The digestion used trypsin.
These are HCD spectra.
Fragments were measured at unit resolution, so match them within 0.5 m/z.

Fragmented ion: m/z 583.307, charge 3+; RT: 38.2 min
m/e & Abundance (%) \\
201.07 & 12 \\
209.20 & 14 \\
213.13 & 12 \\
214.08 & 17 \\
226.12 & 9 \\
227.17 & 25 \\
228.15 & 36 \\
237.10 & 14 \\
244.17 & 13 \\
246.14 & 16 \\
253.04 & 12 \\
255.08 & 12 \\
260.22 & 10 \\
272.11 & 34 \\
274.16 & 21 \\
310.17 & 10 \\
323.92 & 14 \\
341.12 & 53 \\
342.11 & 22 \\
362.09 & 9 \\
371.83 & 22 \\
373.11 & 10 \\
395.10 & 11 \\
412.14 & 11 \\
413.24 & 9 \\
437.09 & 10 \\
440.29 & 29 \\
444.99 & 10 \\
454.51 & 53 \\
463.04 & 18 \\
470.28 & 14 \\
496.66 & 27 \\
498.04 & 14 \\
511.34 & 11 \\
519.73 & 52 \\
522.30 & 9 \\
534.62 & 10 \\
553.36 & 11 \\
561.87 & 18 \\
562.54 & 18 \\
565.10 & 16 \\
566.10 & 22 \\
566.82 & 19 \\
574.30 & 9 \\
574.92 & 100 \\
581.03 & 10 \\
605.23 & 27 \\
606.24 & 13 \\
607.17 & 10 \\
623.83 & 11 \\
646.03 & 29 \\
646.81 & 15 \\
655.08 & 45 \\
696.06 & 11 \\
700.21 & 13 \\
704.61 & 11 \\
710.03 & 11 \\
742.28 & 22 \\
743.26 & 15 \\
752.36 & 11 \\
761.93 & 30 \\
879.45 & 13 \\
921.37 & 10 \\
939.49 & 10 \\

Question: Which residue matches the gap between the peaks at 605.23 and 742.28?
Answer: The separation is 137.05, consistent with histidine (H) at residue mass 137.06.

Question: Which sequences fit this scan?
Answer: LINVWGADHHGYIPR - almost certain, 99%

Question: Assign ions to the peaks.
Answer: b3+ 341.12; y11++ 655.08; y2+ 272.11; y7++ or b4+ 440.29; y5+ 605.23; b2+ 227.17; y6++ 371.83; y6+ 742.28; y10++ 561.87; y5+ M+1 606.24; y7+ 879.45; y2-NH3+ 255.08

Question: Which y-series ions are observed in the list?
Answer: y2, y5, y6, y7, y10 and y11.

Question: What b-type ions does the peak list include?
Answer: b2 and b3.